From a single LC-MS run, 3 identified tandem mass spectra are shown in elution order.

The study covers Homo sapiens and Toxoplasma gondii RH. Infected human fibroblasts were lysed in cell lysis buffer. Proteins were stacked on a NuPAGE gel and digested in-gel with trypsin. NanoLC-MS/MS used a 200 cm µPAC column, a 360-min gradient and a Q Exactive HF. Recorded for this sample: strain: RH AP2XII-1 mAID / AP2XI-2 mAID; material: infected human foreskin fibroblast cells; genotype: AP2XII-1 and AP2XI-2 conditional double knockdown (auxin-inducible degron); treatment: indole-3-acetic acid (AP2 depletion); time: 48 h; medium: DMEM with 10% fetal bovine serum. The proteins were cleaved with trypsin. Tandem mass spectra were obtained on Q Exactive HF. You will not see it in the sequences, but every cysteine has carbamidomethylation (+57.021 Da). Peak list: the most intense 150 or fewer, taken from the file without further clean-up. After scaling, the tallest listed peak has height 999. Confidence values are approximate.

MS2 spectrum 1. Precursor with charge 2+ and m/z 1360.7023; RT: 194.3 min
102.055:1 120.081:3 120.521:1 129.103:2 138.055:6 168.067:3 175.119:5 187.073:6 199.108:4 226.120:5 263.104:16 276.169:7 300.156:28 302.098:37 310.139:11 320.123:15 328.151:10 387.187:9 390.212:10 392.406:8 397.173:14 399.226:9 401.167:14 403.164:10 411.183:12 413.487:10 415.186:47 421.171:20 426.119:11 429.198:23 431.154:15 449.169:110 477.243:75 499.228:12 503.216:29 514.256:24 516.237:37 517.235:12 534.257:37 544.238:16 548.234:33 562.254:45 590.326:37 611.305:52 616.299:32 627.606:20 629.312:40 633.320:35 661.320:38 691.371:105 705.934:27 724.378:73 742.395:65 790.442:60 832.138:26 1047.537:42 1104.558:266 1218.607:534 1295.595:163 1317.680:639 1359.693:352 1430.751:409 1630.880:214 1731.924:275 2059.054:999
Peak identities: 102.055 = imm. E | 120.081 = imm. F | 175.119 = y1 | 187.073 = int. GE | 199.108 = int. PT | 263.104 = b2 | 276.169 = y2 | 300.156 = int. GEI | 302.098 = int. DGE | 310.139 = int. PTE-H2O | 320.123 = b3 | 328.151 = int. PTE | 390.212 = y3 | 399.226 = int. GEIV | 421.171 = a4 | 429.198 = int. PTET | 431.154 = b4-H2O | 449.169 = b4 | 477.243 = y4 | 534.257 = a5 | 544.238 = b5-H2O | 562.254 = b5 | 590.326 = y5 | 629.312 = int. PTETSL | 633.320 = a6 | 661.320 = b6 | 691.371 = y6 | 790.442 = y7 | 1047.537 = y9 | 1104.558 = y10 | 1218.607 = y11 | 1317.680 = y12 | 1430.751 = y13 | 1630.880 = y15 | 1731.924 = y16 | 2059.054 = y19
Putative IDs:
1) FDGEIVPTETSLIVNGQEVTISNTR at M+1 - 0.99
Bond coverage: 19 of 24 | Order not fixed by the main ion series: F1-D2, P7-E9, S11-L12, Q17-E18

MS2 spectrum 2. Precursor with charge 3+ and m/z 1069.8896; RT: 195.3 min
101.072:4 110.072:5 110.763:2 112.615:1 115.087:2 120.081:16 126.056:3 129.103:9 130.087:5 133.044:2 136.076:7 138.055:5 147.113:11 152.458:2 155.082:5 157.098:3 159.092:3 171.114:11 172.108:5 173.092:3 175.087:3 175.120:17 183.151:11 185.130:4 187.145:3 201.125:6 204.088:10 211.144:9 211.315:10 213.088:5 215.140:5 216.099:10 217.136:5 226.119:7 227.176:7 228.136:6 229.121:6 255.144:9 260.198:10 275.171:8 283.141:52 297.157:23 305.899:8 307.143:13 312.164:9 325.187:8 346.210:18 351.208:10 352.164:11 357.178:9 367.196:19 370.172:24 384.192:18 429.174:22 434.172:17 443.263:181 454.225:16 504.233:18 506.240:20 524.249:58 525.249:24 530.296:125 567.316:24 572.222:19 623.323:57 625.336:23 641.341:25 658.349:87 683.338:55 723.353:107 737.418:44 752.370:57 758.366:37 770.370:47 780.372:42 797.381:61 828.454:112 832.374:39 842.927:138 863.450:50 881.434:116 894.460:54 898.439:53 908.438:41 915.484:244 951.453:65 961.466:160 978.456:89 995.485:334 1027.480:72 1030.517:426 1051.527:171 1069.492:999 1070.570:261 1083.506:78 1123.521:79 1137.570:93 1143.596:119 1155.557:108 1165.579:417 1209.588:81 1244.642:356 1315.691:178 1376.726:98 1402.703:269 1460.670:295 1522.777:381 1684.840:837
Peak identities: 101.072 = imm. Q | 120.081 = imm. F | 129.103 = y1-H2O | 130.087 = y1-NH3 | 147.113 = y1 | 155.082 = int. PG | 171.114 = b2 | 173.092 = int. AT | 183.151 = int. PL-CO | 187.145 = int. TL-CO | 201.125 = int. SL | 211.144 = int. PL | 215.140 = int. TL | 216.099 = int. QS | 275.171 = y2 | 283.141 = int. PGQ | 297.157 = int. PAQ | 325.187 = int. NPL | 346.210 = y3 | 351.208 = b4-H2O | 357.178 = int. TPAS | 367.196 = int. PTPA | 370.172 = int. PGQS | 429.174 = int. GQEN | 443.263 = y4 | 454.225 = int. ENPL | 530.296 = y5 | 567.316 = int. PTPASL | 658.349 = y6 | 737.418 = b8 | 828.454 = y8 | 842.927 = y17++ | 915.484 = y9 | 1030.517 = y10 | 1051.527 = b11 | 1143.596 = y11 | 1165.579 = b12 | 1244.642 = y12 | 1315.691 = y13 | 1402.703 = y14 | 1522.777 = b15 | 1684.840 = y17
Putative IDs:
1) AVPTPASLGQENPLFPGQSATLDSGIQSPAQK at M+1 - 0.99
Bond coverage: 18 of 31 | Source protein: non-specific serine/threonine protein kinase (BN1205_071990, A0A0F7UVV5) | Taxon: Toxoplasma gondii | Order not fixed by the main ion series: A1-V2, P3-L8, G9-E11, P13-F15, P16-Q18, G25-I26

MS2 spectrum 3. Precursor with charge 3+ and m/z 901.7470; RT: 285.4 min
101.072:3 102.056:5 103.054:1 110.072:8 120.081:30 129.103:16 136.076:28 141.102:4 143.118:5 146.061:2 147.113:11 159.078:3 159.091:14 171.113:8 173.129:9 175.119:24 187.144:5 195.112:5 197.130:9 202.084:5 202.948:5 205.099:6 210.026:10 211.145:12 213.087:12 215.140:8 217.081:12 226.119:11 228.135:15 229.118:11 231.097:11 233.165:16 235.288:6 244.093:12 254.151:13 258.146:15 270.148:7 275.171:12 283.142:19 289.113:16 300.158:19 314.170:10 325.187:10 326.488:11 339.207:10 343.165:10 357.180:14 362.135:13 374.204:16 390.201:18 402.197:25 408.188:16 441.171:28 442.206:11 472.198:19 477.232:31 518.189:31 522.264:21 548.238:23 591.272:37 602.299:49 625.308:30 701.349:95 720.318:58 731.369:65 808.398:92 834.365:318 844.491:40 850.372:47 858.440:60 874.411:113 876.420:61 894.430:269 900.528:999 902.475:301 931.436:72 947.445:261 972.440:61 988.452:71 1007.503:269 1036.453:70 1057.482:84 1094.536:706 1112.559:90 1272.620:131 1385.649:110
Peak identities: 101.072 = imm. Q | 102.056 = imm. E | 120.081 = imm. F | 129.103 = y1-H2O | 136.076 = imm. Y | 147.113 = y1 | 159.091 = imm. W | 258.146 = y2-NH3 | 275.171 = y2 | 289.113 = b3 | 300.158 = int. AEV | 314.170 = int. LAE | 357.180 = int. INE | 374.204 = a4 | 390.201 = y3 | 402.197 = b4 | 477.232 = y4 | 518.189 = int. SEWD | 591.272 = y5 | 701.349 = b7 | 720.318 = y6 | 834.365 = y7 | 947.445 = y8 | 1385.649 = y11
Putative IDs:
1) SSNLAEVVSEWDYQFINENSDQK at M+1 - 0.98
Bond coverage: 12 of 22 | Source protein: Putative suppressor of kinetochore protein 1 (BN1205_040610, A0A0F7UNE6) | Taxon: Toxoplasma gondii | Order not fixed by the main ion series: S1-N3, A5-V7, V8-D12, Y13-F15